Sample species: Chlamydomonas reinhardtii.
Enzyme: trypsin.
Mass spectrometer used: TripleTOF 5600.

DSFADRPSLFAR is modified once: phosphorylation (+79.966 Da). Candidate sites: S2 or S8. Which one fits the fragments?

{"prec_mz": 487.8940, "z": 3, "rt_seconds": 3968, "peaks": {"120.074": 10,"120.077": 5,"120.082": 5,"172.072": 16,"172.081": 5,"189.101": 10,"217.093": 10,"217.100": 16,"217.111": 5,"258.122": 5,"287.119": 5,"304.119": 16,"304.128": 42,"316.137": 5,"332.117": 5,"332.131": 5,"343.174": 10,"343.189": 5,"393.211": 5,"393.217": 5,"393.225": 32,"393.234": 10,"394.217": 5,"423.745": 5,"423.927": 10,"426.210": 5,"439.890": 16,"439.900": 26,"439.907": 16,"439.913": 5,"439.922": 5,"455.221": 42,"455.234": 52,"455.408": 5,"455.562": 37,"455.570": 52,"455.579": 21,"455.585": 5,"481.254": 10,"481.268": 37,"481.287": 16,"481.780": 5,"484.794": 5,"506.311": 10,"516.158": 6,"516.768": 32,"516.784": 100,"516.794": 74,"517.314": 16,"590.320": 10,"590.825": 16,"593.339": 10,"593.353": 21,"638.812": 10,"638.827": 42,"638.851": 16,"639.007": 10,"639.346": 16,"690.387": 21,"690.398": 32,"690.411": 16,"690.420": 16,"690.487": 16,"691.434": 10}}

With the modification at S2, the peptide reads DS[Phospho]FADRPSLFAR. Fits S2, not S8: y8++ at 481.268, y9++ at 516.784 and y6+ at 690.398.

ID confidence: confident
Assigned peaks:
- y9++, 516.784
- precursor-H3PO4+++, 455.234
- precursor-H3PO4+++ isotope, 455.570
- y8++, 481.268
- y3+, 393.225
- y6+, 690.398
- int ADR, 343.174
- y4+, 506.311
- y10++, 590.320
- y5+, 593.339
- Imm-F, 120.082
- y7++, 423.745